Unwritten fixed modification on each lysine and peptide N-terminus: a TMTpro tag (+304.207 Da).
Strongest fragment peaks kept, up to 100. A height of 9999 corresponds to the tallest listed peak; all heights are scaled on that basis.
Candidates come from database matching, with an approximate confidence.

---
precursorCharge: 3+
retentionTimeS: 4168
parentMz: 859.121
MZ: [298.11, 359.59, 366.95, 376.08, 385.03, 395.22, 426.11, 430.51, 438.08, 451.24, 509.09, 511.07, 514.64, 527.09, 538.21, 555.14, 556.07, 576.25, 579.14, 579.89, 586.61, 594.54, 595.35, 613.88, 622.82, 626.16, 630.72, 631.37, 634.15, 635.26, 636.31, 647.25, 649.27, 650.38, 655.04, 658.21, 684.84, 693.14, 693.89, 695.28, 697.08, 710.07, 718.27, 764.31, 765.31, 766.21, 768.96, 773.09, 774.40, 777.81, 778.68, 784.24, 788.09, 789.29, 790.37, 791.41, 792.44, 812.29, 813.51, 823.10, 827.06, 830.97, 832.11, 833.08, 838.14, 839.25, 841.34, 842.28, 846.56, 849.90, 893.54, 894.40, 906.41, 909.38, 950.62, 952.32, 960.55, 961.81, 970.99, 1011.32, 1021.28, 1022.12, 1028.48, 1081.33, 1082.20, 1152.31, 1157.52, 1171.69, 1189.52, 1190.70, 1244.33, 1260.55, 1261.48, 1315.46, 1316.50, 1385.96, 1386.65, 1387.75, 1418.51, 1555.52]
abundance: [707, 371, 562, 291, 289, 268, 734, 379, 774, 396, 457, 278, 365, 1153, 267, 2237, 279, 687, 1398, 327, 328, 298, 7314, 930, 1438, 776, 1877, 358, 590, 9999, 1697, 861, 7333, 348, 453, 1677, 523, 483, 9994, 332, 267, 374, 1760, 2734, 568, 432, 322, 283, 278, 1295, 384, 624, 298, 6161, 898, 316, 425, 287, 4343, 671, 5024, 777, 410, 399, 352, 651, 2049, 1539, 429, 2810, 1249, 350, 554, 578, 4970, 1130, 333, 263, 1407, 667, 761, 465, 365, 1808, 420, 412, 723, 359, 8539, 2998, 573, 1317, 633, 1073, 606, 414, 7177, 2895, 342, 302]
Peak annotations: {"451.24": "y1+", "538.21": "y2+", "635.26": "y3+", "764.31": "y4+", "950.62": "y6+", "1189.52": "y9+", "595.35": "y9++", "1260.55": "y10+", "630.72": "y10++", "774.40": "y13++", "376.08": "b1+", "576.25": "b3+", "647.25": "b4+", "718.27": "b5+", "789.29": "b6+", "1028.48": "b9+", "1157.52": "b10+", "622.82": "b11++", "1315.46": "b12+", "658.21": "b12++", "1386.65": "b13+", "693.89": "b13++", "777.81": "b15++", "813.51": "b16++", "906.41": "b18++", "970.99": "b19++", "613.88": "b11-H2O++", "649.27": "b12-H2O++", "849.90": "y15-NH3++ or y15-H2O++", "893.54": "y5+ or y16++", "636.31": "y3+ isotope", "790.37": "b6+ isotope", "1190.70": "y9+ isotope", "1261.48": "y10+ isotope", "1316.50": "b12+ isotope", "1387.75": "b13+ isotope"}
Proposed peptide: AAEAAAAPAESAAPAAGEEPSK (prob. 99%)
Modified residues: only the fixed ones; Chemical formula: C98[13C]14H181N25[15N]4O39; Share of listed intensity explained: 71%; Cleavages seen: 16 of 21; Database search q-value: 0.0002; Order not fixed by the main ion series: A2-E3, A7-A9, P14-A15, G17-E18

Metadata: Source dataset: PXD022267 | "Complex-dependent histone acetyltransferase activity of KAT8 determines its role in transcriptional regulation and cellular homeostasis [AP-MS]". Material from Homo sapiens was analysed. Sample details: strain: THP-1; material: cells, anti-FLAG immunoprecipitate; treatment: anti-FLAG pull-down; mixed bait: parental, FLAG-KANSL2, FLAG-KANSL3, FLAG-KAT8. Proteolytic enzyme: trypsin. The instrument was Orbitrap Fusion Lumos, and the fragmentation method was CID. Fragment masses are of low resolution, good to about 0.5 m/z.